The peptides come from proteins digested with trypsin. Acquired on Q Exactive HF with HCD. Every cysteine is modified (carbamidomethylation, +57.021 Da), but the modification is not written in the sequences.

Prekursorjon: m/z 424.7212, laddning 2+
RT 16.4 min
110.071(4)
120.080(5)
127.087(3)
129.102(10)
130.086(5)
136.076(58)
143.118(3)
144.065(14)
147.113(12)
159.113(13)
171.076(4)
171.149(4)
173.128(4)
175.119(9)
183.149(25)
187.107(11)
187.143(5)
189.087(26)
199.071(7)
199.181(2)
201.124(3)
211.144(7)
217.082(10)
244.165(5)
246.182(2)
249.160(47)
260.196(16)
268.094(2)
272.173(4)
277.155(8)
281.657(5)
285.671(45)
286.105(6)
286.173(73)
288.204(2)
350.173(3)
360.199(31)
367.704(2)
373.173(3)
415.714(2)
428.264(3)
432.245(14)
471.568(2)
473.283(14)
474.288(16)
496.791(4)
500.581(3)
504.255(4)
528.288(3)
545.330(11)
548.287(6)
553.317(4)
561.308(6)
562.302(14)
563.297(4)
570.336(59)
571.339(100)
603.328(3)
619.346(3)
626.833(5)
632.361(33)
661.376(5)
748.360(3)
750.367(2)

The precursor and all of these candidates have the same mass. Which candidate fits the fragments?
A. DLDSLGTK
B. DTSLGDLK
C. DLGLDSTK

Candidate B: DTSLGDLK.

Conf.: 0.99
Labelled peaks: 129.102 y1-H2O, 130.086 y1-NH3, 147.113 y1, 189.087 a2, 199.071 b2-H2O, 217.082 b2, 260.196 y2, 286.105 b3-H2O, 415.714 precursor-H2O++, 432.245 y4, 545.330 y5, 632.361 y6